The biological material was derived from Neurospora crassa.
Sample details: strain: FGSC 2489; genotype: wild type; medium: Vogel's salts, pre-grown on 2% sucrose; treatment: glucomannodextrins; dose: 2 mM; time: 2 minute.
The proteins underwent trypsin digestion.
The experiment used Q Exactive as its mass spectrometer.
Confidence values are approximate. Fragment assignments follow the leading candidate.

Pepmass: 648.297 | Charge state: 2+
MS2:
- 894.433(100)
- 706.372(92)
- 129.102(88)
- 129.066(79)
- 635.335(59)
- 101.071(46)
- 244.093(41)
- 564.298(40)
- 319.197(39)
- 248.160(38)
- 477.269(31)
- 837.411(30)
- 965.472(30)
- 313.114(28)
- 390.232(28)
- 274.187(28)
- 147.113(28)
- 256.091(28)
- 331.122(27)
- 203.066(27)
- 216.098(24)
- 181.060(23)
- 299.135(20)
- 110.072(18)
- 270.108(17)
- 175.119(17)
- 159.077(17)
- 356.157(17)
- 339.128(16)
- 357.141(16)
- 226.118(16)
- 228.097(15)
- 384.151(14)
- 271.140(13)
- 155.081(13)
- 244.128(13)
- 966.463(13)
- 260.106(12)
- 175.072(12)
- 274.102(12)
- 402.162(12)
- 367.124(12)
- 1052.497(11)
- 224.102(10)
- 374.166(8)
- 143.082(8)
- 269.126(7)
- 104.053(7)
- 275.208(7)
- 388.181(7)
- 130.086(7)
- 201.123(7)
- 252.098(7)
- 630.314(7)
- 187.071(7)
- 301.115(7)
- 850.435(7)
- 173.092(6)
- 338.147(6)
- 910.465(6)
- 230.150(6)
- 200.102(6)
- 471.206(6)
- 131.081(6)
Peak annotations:
mz,ion
147.11,y1 +K
248.16,y2 +T
319.20,y3 +A
390.23,y4 +A
477.27,y5 +S
564.30,y6 +S
635.34,y7 +A
706.37,y8 +A
837.41,y9 +M
894.43,y10 +G
965.47,y11 +A
1052.50,y12 +S
129.07,b2 +GA
244.09,b3 +D
331.12,b4 +S
402.16,b5 +A
129.10,y1-H2O
130.09,y1-NH3
230.15,y2-H2O
313.11,b4-H2O
384.15,b5-H2O
101.07,a2
216.10,a3
374.17,a5
131.08,internal SA-CO
143.08,internal AA
155.08,internal AT-H2O
159.08,internal SA
173.09,internal AT
175.07,internal SS
187.07,internal AD
203.07,internal DS
226.12,internal AAT-H2O
244.13,internal AAT
256.09,internal ADS-H2O
260.11,internal AGM
274.10,internal ADS
104.05,immonium M
Match: GADSAGMAASSAATK - 99%
Formula: C50H86N16O22S
Share of listed intensity explained: 78%
Protein match: Large ribosomal subunit protein uL14m (mrpl38, Q7SBJ8)
Taxon: Neurospora crassa
Observed mass: 1294.579 Da
Order not shown by the fragments: G1-A2